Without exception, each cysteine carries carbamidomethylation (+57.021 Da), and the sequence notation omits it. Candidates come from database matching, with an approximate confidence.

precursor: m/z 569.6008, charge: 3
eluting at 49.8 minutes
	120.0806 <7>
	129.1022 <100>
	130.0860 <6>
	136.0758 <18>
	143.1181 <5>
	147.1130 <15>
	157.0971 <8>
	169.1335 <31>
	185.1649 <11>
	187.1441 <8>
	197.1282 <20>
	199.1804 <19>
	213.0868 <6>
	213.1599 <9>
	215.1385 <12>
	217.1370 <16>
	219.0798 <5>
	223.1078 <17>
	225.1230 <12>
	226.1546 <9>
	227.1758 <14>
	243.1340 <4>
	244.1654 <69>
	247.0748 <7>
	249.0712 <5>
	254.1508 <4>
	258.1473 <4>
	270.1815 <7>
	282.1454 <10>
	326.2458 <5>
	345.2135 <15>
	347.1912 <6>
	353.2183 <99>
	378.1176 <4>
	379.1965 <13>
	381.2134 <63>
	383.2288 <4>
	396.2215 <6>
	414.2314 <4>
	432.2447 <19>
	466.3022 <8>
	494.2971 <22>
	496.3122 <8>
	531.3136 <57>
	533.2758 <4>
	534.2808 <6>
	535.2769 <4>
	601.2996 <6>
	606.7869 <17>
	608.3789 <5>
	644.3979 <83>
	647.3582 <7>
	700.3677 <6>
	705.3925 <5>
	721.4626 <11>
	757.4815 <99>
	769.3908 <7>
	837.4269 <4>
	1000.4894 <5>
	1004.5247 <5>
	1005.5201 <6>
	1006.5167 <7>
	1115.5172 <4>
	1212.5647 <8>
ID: LMSYPDYHVFYGSK (confidence 0.90)
Mods: none; Calculated mass: 1705.7810 Da; Observed mass: 1705.781 Da
Assigned peaks: 147.1130 is y1 +K, 601.2996 is y5, 700.3677 is y6 +V, 837.4269 is y7 +H, 1000.4894 is y8 +Y, 1115.5172 is y9 +D, 1212.5647 is y10 +P, 606.7869 is y10²⁺, 129.1022 is y1-H2O, 130.0860 is y1-NH3, 217.1370 is a2, 120.0806 is imm. F, 136.0758 is imm. Y

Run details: The proteins were cleaved with trypsin. MS2 spectra: HCD, acquired on Orbitrap Exploris 480.